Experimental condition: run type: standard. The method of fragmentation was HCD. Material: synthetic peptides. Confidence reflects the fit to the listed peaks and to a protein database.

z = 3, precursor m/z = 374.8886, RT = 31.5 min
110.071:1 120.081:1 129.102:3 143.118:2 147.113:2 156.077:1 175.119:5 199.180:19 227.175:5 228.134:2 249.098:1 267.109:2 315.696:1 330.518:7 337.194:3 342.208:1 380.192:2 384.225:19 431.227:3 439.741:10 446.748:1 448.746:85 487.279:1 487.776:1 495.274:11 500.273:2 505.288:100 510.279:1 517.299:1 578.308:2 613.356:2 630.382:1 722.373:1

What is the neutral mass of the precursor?
1121.644 Da, obtained as 3 × (m/z − 1.00728).

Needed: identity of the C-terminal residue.
Arginine (R)

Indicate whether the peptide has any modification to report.
The answer is no.

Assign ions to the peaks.
y1 +R 175.119, y3 +WR 517.299, y4 +L 630.382, y4²⁺ 315.696, y5²⁺ +H 384.225, y6²⁺ +E 448.746, y7²⁺ +L 505.288, y7³⁺ 337.194, b2 +LL 227.175, y3-NH3 500.273, y4-NH3 613.356, y6-H2O²⁺ 439.741, a2 199.180, int. EH-H2O 249.098, int. EH 267.109, int. LEH 380.192, immonium H 110.071

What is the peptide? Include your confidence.
1. LLEHLWRR (0.99)